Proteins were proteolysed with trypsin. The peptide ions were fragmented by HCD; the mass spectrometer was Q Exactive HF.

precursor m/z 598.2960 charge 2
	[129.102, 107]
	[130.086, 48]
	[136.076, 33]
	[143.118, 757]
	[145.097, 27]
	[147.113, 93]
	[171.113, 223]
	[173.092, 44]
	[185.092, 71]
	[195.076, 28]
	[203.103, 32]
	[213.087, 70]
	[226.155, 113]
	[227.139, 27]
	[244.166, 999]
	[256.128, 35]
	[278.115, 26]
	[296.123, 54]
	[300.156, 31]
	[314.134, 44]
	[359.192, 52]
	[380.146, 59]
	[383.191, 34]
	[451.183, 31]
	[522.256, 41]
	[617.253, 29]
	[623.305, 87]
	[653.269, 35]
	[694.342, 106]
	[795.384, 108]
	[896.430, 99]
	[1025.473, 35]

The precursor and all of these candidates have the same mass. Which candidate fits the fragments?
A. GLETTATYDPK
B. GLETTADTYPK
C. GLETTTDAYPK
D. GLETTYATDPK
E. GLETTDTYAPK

The answer is A.

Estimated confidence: very strong
Labelled peaks: 129.102 is y1-H2O+, 130.086 is y1-NH3+, 136.076 is immonium Y, 143.118 is a2+, 145.097 is int(TA-CO), 147.113 is y1+, 171.113 is b2+, 173.092 is int(TA), 185.092 is int(DP-CO), 203.103 is int(TT), 213.087 is int(DP), 226.155 is y2-H2O+, 227.139 is y2-NH3+, 244.166 is y2+, 300.156 is b3+, 359.192 is y3+, 380.146 is int(TYD), 383.191 is b4-H2O+, 451.183 is int(ATYD), 522.256 is y4+, 623.305 is y5+, 694.342 is y6+, 795.384 is y7+, 896.430 is y8+, 1025.473 is y9+